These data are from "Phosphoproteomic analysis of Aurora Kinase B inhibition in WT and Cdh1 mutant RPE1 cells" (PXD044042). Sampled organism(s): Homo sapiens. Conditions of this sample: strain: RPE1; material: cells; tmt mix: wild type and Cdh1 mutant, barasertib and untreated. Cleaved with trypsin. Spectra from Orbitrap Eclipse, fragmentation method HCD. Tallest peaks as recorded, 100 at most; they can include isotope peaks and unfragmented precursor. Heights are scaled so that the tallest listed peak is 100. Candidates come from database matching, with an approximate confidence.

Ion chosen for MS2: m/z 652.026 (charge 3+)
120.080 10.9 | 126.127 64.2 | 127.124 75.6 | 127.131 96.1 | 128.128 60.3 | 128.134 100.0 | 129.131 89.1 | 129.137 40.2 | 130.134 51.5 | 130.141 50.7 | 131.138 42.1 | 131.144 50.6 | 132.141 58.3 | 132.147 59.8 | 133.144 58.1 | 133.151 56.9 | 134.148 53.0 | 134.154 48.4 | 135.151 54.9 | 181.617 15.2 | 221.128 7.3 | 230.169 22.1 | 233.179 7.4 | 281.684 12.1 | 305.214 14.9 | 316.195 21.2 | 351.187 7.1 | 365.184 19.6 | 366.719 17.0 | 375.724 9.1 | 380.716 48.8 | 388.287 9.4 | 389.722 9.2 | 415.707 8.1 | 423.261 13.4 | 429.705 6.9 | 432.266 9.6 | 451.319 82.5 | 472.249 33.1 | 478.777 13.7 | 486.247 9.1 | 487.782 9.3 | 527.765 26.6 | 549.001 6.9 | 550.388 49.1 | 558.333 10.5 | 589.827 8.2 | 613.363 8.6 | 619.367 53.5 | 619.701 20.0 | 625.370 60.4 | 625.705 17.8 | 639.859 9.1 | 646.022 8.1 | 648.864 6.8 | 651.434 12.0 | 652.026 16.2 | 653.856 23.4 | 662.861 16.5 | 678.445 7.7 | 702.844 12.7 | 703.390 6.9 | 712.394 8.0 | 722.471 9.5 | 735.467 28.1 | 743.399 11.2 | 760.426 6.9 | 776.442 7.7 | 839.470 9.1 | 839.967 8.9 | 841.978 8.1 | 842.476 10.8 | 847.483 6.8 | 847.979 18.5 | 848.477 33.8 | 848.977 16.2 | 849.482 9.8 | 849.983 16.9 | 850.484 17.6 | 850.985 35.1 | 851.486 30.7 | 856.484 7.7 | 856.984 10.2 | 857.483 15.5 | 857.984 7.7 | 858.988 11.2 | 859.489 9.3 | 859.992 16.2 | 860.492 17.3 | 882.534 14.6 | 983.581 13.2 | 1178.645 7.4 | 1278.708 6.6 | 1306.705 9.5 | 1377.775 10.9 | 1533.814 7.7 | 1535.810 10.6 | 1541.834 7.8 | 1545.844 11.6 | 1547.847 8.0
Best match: (tmtpro)-TRS(ph)EITFGQVK(tmtpro)
Match confidence: 99%
Theoretical neutral mass: 1953.0582 Da; Protein match: Mitogen-activated protein kinase kinase kinase kinase 3 (MAP4K3, Q8IVH8); Residues: 327-337; Measured neutral mass: 1953.056 Da
Peak assignments:
120.080: immonium F
126.127: tag reporter
127.124: tag reporter
127.131: tag reporter
128.128: tag reporter
128.134: tag reporter
129.131: tag reporter
129.137: tag reporter
130.134: tag reporter
130.141: tag reporter
131.138: tag reporter
131.144: tag reporter
132.141: tag reporter
132.147: tag reporter
133.144: tag reporter
133.151: tag reporter
134.148: tag reporter
134.154: tag reporter
135.151: tag reporter
281.684: b2++
305.214: intact tag
316.195: b3-H3PO4++
365.184: b3++
380.716: b4-H3PO4++
429.705: b4++
451.319: y1
486.247: b5++
487.782: b6-H3PO4++
527.765: b6-H2O++
550.388: y2
589.827: b8-H3PO4++
613.363: y8++
619.367: precursor-H3PO4+++
619.701: precursor-H3PO4+++ isotope
646.022: precursor-H2O+++
652.026: precursor+++
653.856: b9-H3PO4++
678.445: y3
702.844: b9++
703.390: b10-H3PO4++
735.467: y4
760.426: b4-H3PO4
882.534: y5
983.581: y6
1178.645: b8-H3PO4
1306.705: b9-H3PO4